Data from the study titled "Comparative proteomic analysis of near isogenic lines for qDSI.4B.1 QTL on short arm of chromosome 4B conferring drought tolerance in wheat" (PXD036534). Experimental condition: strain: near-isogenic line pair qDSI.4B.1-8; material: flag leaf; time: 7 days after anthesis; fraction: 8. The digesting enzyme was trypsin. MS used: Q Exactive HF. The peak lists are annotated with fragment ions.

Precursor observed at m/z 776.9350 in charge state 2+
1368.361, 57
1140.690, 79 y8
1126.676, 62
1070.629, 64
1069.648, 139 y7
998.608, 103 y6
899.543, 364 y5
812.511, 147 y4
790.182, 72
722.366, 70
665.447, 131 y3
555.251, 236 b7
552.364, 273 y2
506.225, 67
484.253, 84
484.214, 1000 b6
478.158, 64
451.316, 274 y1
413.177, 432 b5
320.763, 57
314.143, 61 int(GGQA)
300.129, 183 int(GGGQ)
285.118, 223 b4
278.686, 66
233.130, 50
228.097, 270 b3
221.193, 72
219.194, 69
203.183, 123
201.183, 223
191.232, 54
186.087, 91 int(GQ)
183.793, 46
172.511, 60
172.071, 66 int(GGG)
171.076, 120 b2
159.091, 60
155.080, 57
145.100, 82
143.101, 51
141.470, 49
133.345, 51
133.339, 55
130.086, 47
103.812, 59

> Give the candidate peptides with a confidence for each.
[+42.0106]-AGGGQAAVSFLTK[+304.2054], 99%

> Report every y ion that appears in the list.
y1, y2, y3, y4, y5, y6, y7 and y8.

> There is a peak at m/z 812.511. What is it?
The signal at m/z 812.511 corresponds to y4, namely the last 4 residues (FLTK), charge 1+.

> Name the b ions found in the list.
b2, b3, b4, b5, b6 and b7.

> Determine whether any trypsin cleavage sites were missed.
Zero missed sites.